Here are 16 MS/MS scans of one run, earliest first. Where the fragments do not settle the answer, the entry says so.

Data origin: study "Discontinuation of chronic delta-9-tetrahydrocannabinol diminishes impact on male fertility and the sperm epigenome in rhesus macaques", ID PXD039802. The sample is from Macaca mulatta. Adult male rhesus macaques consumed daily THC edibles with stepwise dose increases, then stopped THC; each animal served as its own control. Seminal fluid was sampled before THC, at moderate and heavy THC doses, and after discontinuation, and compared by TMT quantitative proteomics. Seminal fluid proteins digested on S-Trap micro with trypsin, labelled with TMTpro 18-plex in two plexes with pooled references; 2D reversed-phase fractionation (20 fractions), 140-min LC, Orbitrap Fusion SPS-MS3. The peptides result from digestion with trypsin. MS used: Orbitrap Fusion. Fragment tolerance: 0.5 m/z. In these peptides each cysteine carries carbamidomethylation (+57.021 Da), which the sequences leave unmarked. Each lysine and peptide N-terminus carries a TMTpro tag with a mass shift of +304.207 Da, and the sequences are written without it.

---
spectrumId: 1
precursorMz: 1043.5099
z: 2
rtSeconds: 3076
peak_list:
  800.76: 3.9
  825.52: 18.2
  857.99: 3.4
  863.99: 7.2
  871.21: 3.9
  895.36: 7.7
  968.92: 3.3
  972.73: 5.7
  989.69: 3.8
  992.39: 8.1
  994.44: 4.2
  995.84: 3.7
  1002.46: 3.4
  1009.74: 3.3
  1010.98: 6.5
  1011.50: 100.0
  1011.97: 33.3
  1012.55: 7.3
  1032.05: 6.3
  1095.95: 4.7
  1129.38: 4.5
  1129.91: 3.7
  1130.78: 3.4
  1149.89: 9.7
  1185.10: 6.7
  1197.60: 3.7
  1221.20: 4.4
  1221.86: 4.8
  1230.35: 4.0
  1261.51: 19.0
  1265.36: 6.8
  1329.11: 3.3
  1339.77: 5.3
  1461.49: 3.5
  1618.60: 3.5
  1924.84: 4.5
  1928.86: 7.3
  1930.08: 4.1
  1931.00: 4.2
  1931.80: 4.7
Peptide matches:
1. YM(+15.99)CENQDSISSK (90%)
Labelled peaks:
825.52	y5
1261.51	b7
1461.49	b9
1129.38	b6-NH3

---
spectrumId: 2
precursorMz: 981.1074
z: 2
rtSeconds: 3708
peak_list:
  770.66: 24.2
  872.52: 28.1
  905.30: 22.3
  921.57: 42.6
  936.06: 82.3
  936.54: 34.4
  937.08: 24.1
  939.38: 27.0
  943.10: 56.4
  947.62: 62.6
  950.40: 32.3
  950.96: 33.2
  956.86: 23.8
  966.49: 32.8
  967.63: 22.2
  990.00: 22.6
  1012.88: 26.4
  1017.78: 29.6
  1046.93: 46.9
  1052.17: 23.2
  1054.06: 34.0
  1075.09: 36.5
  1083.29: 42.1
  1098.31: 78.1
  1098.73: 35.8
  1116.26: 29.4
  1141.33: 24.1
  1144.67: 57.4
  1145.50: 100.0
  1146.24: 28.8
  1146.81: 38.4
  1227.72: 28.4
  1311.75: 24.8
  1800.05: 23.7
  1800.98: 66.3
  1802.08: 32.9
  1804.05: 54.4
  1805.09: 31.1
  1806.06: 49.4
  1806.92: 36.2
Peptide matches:
1. TKELTSELK (60%)
Labelled peaks:
939.38	a3

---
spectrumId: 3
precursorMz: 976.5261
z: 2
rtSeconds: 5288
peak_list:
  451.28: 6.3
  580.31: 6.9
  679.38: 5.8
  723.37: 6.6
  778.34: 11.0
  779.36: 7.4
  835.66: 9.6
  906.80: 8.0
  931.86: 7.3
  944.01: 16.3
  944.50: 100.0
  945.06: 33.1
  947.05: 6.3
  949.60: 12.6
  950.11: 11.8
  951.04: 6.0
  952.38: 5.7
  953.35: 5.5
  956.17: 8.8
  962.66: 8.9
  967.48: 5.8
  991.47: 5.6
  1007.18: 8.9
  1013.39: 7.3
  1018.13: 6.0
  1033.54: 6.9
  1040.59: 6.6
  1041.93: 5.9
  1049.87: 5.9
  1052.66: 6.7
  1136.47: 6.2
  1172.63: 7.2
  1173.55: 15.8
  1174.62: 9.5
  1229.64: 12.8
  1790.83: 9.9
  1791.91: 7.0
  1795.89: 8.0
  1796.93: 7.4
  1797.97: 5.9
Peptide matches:
1. GVM(+15.99)DNFAAFVEK (90%)
Labelled peaks:
451.28	y1
679.38	y3
1229.64	y8
723.37	b4

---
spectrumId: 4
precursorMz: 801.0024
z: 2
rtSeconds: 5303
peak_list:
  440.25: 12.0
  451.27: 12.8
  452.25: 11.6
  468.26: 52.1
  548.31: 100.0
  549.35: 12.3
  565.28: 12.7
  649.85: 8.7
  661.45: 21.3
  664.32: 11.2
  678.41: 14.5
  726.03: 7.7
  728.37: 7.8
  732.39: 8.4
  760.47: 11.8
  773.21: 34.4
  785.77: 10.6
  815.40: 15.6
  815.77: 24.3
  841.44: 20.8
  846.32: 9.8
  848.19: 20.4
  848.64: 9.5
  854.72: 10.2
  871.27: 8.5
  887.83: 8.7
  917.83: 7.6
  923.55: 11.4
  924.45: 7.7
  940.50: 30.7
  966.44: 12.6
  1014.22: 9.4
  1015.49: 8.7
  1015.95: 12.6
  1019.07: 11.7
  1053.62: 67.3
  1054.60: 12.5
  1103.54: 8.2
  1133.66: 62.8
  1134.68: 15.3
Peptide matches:
1. YPLYVIPK (99%)
Labelled peaks:
451.27	y1
548.31	y2
661.45	y3
760.47	y4
923.55	y5
1133.66	y7
468.26	b1
565.28	b2
678.41	b3
841.44	b4
940.50	b5
1053.62	b6
440.25	a1
549.35	y2+i
924.45	y5+i
1054.60	b6+i
1134.68	y7+i

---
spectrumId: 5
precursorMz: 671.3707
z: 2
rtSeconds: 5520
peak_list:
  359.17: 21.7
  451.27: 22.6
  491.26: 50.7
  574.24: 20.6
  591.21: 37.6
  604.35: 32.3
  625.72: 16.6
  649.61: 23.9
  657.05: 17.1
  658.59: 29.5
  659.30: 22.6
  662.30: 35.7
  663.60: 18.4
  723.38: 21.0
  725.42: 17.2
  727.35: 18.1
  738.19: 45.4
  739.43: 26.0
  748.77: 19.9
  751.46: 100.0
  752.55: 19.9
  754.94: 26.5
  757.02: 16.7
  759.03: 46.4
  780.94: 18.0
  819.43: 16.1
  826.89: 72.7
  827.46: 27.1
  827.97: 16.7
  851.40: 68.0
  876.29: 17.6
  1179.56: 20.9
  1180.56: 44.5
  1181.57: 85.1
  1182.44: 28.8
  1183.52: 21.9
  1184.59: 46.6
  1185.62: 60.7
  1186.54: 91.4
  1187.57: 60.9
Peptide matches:
1. WLFPTSMR (90%)
Labelled peaks:
591.21	y5
738.19	y6
851.40	y7
491.26	b1
604.35	b2
751.46	b3
574.24	y5-NH3
723.38	a3
662.30	p-H2O^2
752.55	b3+i

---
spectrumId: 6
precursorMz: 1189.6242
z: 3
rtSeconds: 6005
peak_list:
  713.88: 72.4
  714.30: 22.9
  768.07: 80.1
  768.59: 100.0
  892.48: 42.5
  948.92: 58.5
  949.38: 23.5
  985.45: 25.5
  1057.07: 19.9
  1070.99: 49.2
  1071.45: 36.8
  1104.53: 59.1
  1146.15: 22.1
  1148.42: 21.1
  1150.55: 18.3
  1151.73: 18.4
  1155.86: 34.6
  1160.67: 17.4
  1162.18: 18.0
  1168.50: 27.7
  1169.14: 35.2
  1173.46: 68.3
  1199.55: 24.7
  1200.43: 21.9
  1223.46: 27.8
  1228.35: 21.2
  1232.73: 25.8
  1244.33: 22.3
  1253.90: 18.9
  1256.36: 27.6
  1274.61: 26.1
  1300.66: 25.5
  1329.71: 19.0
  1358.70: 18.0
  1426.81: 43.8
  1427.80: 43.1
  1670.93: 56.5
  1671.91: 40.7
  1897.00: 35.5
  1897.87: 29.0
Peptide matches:
1. ACPSHQPDISSGLELPFPPGAPTLDNIK (90%)
Labelled peaks:
1104.53	y7
1232.73	y9
1329.71	y10
1426.81	y11
713.88	y11^2
1670.93	y13
985.45	b6
1897.00	b15
948.92	b15^2
1070.99	b17^2
1168.50	b19^2
892.48	y14^2 or b14^2
1427.80	y11+i
1671.91	y13+i
1897.87	b15+i

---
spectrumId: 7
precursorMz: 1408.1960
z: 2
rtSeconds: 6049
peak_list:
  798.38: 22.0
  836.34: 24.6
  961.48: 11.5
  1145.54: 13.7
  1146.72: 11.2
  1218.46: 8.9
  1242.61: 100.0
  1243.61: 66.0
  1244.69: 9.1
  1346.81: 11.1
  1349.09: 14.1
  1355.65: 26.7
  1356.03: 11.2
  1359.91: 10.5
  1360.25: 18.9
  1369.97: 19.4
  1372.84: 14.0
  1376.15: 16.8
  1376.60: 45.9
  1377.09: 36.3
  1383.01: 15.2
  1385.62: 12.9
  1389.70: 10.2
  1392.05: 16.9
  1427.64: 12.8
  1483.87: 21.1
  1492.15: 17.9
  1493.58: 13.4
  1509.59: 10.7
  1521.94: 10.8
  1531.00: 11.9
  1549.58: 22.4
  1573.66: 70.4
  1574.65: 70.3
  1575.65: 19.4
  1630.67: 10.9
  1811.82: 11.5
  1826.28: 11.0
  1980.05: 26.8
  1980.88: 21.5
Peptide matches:
1. AQM(+15.99)GQPWCFFPPSYPSYK (90%)
Labelled peaks:
798.38	y4
961.48	y5
1145.54	y7
1242.61	y8
1389.70	y9
1980.05	y13
836.34	b5
1573.66	b10
1146.72	y7+i
1243.61	y8+i
1574.65	b10+i
1980.88	y13+i

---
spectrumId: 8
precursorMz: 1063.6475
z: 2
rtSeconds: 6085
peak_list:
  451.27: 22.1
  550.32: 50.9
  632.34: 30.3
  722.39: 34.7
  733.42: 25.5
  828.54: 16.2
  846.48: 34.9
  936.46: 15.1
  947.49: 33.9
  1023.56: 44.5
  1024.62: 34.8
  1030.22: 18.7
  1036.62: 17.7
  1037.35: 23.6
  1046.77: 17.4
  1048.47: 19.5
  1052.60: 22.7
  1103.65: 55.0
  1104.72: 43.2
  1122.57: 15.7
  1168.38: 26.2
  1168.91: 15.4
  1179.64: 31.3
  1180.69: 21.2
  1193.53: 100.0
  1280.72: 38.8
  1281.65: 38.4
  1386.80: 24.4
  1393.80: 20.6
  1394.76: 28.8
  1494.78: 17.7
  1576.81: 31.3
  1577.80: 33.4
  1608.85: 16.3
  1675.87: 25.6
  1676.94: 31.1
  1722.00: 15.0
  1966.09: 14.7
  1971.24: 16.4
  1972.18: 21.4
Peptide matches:
1. TILTLTGVSTLGDVK (99%)
Labelled peaks:
451.27	y1
550.32	y2
722.39	y4
936.46	y6
1023.56	y7
1122.57	y8
1179.64	y9
1280.72	y10
1393.80	y11
1494.78	y12
632.34	b3
733.42	b4
846.48	b5
947.49	b6
1103.65	b8
1576.81	b13
1675.87	b14
828.54	b5-H2O
1386.80	b11-H2O
1024.62	y7+i
1104.72	b8+i
1180.69	y9+i
1281.65	y10+i
1577.80	b13+i
1676.94	b14+i

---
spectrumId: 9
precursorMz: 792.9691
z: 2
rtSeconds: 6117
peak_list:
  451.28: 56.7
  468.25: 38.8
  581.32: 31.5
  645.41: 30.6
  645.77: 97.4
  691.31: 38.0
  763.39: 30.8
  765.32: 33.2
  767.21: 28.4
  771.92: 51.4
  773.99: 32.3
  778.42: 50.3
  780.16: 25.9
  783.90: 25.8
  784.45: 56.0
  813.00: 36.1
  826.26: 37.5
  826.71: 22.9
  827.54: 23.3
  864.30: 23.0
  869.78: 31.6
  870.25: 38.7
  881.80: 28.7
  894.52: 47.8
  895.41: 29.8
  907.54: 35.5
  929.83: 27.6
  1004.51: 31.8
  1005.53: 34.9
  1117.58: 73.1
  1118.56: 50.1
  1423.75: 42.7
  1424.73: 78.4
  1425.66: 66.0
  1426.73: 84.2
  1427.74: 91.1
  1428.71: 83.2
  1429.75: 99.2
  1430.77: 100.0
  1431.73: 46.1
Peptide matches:
1. YLSLLTTLSNR (90%)
Labelled peaks:
691.31	y6
1004.51	y9
1117.58	y10
468.25	b1
581.32	b2
894.52	b5
763.39	b4-H2O
783.90	p-H2O^2
895.41	b5+i
1118.56	y10+i

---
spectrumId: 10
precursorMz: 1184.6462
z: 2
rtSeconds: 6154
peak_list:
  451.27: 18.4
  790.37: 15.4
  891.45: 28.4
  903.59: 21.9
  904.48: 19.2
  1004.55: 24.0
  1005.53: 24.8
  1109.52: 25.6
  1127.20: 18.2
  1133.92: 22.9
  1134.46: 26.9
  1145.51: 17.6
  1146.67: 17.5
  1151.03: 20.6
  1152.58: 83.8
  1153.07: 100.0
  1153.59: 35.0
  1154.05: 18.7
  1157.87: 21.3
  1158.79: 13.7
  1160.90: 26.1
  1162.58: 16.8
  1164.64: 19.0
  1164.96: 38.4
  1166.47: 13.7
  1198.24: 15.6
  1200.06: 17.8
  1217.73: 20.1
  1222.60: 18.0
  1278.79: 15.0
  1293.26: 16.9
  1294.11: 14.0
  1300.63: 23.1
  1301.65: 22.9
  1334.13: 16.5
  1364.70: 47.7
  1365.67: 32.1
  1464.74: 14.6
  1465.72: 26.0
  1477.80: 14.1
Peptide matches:
1. VNEMIIGGGM(+15.99)AYTFLK (60%)
Labelled peaks:
451.27	y1
1364.70	y10
1477.80	y11
891.45	b5
1004.55	b6
1365.67	y10+i

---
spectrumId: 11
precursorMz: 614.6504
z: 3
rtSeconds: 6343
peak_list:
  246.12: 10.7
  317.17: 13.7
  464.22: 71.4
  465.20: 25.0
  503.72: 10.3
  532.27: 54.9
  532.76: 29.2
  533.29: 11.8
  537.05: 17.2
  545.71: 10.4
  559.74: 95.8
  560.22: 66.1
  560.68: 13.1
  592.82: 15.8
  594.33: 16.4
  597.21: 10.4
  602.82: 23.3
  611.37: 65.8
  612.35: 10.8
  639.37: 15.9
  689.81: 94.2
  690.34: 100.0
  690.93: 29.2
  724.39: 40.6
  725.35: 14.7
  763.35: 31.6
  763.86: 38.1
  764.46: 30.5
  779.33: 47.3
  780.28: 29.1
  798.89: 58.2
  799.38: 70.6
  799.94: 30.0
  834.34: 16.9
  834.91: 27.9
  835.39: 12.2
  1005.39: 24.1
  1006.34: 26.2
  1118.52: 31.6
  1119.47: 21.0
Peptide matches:
1. CNISHFSDIFAAR (99%)
Labelled peaks:
246.12	y2
317.17	y3
464.22	y4
690.34	b9^2
763.86	b10^2
799.38	b11^2
834.91	b12^2
532.27	y9^2 or b6^2
779.33	y7 or b4

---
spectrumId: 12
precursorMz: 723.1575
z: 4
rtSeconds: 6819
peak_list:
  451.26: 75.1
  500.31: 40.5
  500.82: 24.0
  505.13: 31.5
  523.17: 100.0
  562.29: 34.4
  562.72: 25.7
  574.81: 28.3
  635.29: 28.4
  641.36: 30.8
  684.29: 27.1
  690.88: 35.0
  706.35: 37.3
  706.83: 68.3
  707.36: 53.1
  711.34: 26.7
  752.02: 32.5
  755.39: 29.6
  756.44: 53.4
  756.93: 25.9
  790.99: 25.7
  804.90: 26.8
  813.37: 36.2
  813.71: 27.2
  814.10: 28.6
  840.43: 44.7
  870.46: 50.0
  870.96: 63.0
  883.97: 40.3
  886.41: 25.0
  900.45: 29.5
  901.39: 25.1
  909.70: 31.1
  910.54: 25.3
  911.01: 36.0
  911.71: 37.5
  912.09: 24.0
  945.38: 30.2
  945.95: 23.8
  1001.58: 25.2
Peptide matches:
1. AITTGLQEYVEAVSFQHFIK (90%)
Labelled peaks:
451.26	y1
711.34	y3
804.90	y11^2
886.41	y12^2
790.99	b12^2
840.43	b13^2
883.97	b14^2
562.29	a3 or y6^2
690.88	b10^2 or y9^2
755.39	y10^2 or b11^2

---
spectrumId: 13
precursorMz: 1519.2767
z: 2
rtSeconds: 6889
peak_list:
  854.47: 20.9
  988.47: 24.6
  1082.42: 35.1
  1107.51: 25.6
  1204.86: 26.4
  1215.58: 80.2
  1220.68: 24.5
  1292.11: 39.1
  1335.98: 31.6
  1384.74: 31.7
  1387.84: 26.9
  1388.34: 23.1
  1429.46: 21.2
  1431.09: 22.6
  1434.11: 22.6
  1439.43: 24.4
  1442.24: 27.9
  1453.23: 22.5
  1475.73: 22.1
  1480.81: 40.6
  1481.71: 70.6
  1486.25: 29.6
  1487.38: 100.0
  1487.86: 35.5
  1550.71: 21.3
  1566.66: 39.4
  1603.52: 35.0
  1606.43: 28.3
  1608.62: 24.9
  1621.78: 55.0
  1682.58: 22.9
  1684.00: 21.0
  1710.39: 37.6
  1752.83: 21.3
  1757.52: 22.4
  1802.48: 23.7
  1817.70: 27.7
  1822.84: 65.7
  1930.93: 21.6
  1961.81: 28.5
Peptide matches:
1. LEWMGWINTDTGNPTYAQGFK (90%)
Labelled peaks:
854.47	y5
1215.58	y8
1487.86	y11
1817.70	y14
1930.93	y15
1107.51	b6
1220.68	b7
1550.71	b10
1822.84	b13

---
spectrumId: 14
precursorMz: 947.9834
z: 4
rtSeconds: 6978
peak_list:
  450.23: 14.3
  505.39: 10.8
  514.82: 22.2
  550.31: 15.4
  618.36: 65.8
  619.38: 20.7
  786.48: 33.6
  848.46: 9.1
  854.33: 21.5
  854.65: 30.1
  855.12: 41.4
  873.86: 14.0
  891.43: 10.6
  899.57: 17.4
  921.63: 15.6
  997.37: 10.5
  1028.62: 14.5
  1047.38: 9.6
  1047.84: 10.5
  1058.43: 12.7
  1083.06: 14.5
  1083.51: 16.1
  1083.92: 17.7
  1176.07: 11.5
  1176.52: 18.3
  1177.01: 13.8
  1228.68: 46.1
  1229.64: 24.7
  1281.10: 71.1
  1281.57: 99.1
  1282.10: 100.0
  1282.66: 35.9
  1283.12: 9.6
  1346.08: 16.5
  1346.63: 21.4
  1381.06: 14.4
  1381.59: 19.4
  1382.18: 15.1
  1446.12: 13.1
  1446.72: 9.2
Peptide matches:
1. SLLPALEAEPLWATVFGSQSHHEVTMSYPMR (90%)
Labelled peaks:
873.86	y15^2
997.37	y17^2
1047.84	y18^2
1083.06	y19^2
1176.52	y20^2
1281.57	y22^2
854.65	y22^3
1346.08	y23^2
1381.59	y24^2
1446.12	y25^2
505.39	b2
618.36	b3
786.48	b5
899.57	b6
450.23	b6^2
1028.62	b7
514.82	b7^2
550.31	b8^2
1228.68	b9
848.46	b13^2 or y22-H2O^3
619.38	b3+i
1229.64	b9+i

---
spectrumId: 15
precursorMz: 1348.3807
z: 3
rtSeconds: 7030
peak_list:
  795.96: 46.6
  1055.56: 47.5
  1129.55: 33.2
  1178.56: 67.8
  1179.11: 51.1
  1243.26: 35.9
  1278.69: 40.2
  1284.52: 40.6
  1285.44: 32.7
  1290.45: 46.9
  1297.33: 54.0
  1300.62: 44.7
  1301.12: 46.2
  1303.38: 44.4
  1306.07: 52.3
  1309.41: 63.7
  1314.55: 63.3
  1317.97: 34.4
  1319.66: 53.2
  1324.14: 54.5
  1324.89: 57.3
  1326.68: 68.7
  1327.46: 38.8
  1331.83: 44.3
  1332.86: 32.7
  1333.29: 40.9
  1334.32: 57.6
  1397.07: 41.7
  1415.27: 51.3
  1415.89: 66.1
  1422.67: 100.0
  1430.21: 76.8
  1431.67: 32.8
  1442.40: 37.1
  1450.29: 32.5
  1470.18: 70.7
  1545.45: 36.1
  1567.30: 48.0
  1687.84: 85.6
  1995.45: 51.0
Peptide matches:
1. LTKEEILENWNMFVGSQATNYGEDLTK (60%)
Labelled peaks:
1129.55	y7
1415.89	y10
1687.84	y13
1055.56	b12^2
1178.56	b14^2
1314.55	b17^2

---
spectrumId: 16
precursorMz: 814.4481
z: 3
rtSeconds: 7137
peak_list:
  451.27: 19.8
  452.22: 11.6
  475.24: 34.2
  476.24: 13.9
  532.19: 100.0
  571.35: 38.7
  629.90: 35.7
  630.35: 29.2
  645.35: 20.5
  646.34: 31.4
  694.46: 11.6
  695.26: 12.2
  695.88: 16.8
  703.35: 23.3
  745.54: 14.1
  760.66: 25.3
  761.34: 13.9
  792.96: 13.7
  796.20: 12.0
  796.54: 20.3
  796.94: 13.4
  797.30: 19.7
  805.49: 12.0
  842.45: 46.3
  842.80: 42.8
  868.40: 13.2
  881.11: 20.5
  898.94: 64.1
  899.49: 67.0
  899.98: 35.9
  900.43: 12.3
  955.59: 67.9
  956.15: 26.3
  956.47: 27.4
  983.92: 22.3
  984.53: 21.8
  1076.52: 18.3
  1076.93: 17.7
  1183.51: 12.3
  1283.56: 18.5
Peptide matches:
1. LLDIIDTAVFDYLIGNADR (90%)
Labelled peaks:
475.24	y4
532.19	y5
645.35	y6
1183.51	y10
956.15	y17^2
646.34	b3
629.90	b9^2
703.35	b10^2
761.34	b11^2
842.80	b12^2
899.49	b13^2
955.59	b14^2
983.92	b15^2
1076.52	b17^2
694.46	b10-H2O^2
476.24	y4+i